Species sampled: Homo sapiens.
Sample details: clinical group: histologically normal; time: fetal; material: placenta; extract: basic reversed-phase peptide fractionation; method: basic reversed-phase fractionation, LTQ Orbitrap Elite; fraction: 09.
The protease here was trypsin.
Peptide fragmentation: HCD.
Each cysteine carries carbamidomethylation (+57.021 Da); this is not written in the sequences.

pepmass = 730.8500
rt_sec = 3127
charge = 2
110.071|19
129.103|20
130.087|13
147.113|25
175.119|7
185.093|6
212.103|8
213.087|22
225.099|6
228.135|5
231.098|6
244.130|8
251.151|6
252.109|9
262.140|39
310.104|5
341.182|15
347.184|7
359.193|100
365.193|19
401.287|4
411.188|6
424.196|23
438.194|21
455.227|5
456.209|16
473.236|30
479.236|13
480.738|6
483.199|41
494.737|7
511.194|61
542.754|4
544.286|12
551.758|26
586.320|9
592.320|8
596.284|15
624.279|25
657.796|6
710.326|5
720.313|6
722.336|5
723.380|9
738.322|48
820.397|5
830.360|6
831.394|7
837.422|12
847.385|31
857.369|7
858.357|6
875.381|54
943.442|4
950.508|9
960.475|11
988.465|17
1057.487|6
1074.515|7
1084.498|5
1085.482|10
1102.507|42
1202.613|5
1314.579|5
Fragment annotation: 147.113 (y1), 262.140 (y2), 359.193 (y3), 473.236 (y4), 586.320 (y5), 723.380 (y6), 837.422 (y7), 950.508 (y8), 544.286 (y9^2), 511.194 (b4), 624.279 (b5), 738.322 (b6), 875.381 (b7), 438.194 (b7^2), 988.465 (b8), 494.737 (b8^2), 1102.507 (b9), 551.758 (b9^2), 1314.579 (b11), 657.796 (b11^2), 129.103 (y1-18), 130.087 (y1-17), 244.130 (y2-18), 341.182 (y3-18), 455.227 (y4-18), 456.209 (y4-17), 820.397 (y7-17), 720.313 (b6-18), 857.369 (b7-18), 858.357 (b7-17), 1084.498 (b9-18), 1085.482 (b9-17), 542.754 (b9-18^2), 483.199 (a4), 596.284 (a5), 710.326 (a6), 847.385 (a7), 960.475 (a8), 1074.515 (a9), 722.336 (prec-17^2), 185.093 (internal-PD-28), 212.103 (internal-NP), 213.087 (internal-PD), 228.135 (internal-LN), 251.151 (internal-HL), 252.109 (internal-NH), 365.193 (internal-HLN), 479.236 (internal-NHLN), 110.071 (imm(H))
Candidates, best first: {"(pyro)-QFDHLNHLNPDK": "very high"}
Modifications: cyclisation to pyroglutamate on the N-terminus; Elemental formula: C65H93N19O20; Calculated monoisotopic mass: 1459.6844 Da; Intensity explained: 89%; Bond coverage: 9 of 11; Precursor neutral mass: 1459.685 Da; Residues whose order the peaks leave open: Q1-D3